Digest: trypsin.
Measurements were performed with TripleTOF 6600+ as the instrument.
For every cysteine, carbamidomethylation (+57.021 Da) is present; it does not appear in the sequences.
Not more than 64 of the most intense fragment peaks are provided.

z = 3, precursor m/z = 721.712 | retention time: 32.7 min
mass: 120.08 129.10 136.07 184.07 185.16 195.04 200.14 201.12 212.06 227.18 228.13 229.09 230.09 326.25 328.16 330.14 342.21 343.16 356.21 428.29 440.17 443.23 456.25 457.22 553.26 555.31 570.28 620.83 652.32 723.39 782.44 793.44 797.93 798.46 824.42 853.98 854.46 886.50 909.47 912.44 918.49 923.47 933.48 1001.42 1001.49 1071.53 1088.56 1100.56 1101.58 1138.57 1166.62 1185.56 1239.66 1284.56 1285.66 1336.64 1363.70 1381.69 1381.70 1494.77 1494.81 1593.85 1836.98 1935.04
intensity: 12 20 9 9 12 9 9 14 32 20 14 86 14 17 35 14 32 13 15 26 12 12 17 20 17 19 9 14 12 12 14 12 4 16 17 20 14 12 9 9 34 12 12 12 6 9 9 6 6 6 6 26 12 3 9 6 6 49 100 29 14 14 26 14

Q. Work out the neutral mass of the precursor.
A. In daltons, 2162.114, from (m/z − 1.00728) × 3.

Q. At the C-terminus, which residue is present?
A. Lysine, K.

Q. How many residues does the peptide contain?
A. A total of 19 residues.

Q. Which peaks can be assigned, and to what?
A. y5 at 652.32; y7 +TA at 824.42; y8 +V at 923.47; y10 +DF at 1185.56; y12 +PV at 1381.70; y13 +L at 1494.77; y14 +V at 1593.85; y15++ +I at 853.98; y16++ +E at 918.49; y17 +V at 1935.04; b2 +NN at 229.09; b3 +V at 328.16; b5 +EI at 570.28; b7 +VL at 782.44; y12-H2O at 1363.70; y16-H2O++ at 909.47; b2-NH3 at 212.06; b4-NH3 at 440.17; b5-NH3 at 553.26; int(VT) at 201.12; int(NVE) at 343.16; immonium F at 120.08

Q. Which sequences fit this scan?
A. NNVEIVLPVDFVTADKFDK
Estimated confidence: near certain

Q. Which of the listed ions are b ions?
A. b2, b3, b5 and b7.